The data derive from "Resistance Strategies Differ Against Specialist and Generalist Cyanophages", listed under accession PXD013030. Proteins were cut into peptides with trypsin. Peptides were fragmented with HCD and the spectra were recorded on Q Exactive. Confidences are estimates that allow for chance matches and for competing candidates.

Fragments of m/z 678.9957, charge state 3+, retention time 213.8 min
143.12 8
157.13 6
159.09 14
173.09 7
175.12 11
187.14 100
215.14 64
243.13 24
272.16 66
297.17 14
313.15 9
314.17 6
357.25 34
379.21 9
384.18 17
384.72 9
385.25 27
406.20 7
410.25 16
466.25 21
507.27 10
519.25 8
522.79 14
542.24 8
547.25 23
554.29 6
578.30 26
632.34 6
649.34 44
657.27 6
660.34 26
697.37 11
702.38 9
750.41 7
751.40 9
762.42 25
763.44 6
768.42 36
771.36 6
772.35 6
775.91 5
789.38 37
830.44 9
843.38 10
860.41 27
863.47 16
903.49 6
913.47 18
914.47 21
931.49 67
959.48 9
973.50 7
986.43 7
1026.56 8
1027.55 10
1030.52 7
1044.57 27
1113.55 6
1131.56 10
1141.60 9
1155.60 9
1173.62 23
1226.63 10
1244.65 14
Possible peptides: {"TLDDPDLTDWTLAAQGFR": "near certain"}
Modifications: none
Formula: C90H135N23O31
Calculated mass: 2033.9694 Da
Error: -2.0 ppm
Explained intensity: 30%
Observed mass: 2033.965 Da
Residues whose order the peaks leave open: T1-L2, D3-P5, L7-D9, G16-F17
Assigned peaks:
143.12 8 none
157.13 6 none
159.09 14 Imm-W
173.09 7 none
175.12 11 y1
187.14 100 a2
215.14 64 b2
243.13 24 none
272.16 66 none
297.17 14 none
313.15 9 none
314.17 6 none
357.25 34 none
379.21 9 y3
384.18 17 none
384.72 9 none
385.25 27 none
406.20 7 none
410.25 16 none
466.25 21 none
507.27 10 y4
519.25 8 none
522.79 14 none
542.24 8 b5
547.25 23 none
554.29 6 none
578.30 26 y5
632.34 6 none
649.34 44 y6
657.27 6 b6
660.34 26 none
697.37 11 none
702.38 9 none
750.41 7 none
751.40 9 none
762.42 25 y7
763.44 6 none
768.42 36 none
771.36 6 none
772.35 6 none
775.91 5 none
789.38 37 none
830.44 9 none
843.38 10 none
860.41 27 none
863.47 16 y8
903.49 6 none
913.47 18 none
914.47 21 none
931.49 67 none
959.48 9 none
973.50 7 none
986.43 7 b9
1026.56 8 none
1027.55 10 none
1030.52 7 none
1044.57 27 none
1113.55 6 none
1131.56 10 none
1141.60 9 none
1155.60 9 none
1173.62 23 none
1226.63 10 none
1244.65 14 none